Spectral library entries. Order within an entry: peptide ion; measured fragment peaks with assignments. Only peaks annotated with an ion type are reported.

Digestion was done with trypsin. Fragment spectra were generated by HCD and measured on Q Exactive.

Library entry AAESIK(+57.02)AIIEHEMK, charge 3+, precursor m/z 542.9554
102.056  345 imm(E) / 104.053  148 imm(M) / 110.072  484 imm(H)
115.087  865 a2+ / 129.103  756 y1-H2O+ / 130.087  585 y1-NH3+
143.082  619 b2+ / 147.113  1000 y1+ / 278.154  235 y2+
578.315  291 y9++ / 673.298  239 y5+ / 678.374  390 y11++
728.392  177 b7+ / 733.891  271 y12-H2O++ / 742.892  451 y12++
778.411  274 y13++ / 786.382  297 y6+ / 899.466  235 y7+
970.506  371 y8+
Chance of being right: 0.90

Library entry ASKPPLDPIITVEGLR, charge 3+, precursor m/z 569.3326
102.055  51 imm(E) / 158.092  49 y1-NH3+ / 159.077  53 b2+
173.129  110 int. TV-CO / 175.119  169 y1+ / 183.150  211 int. PL-CO
187.144  57 int. IT-CO / 201.124  87 int. TV / 211.144  119 int. PL
215.139  68 int. IT / 326.172  94 int. PLD / 345.225  229 y3+
355.198  50 b7++ / 403.725  140 b8++ / 423.225  390 int. PPLD
474.268  344 y4+ / 573.336  298 y5+ / 594.366  53 b6+
633.362  58 int. PPLDPI / 674.384  1000 y6+ / 691.380  158 b7-H2O+
709.389  463 b7+ / 787.467  896 y7+ / 806.444  112 b8+
900.552  66 y8+ / 919.527  270 b9+ / 997.606  65 y9+
Chance of being right: 0.99

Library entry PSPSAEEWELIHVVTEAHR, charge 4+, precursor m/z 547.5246
102.056  716 imm(E) / 110.072  661 imm(H) / 157.098  332 a2+
159.092  1000 imm(W) / 175.119  416 y1+ / 185.093  335 b2+
422.205  126 b5-H2O+ / 440.216  277 b5+ / 474.754  492 y8++
587.840  140 y10++ / 613.308  485 y5+ / 652.360  328 y11++
698.303  371 b7+ / 712.383  581 y6+ / 745.395  150 y12++
811.447  458 y7+ / 948.514  471 y8+
Chance of being right: 0.99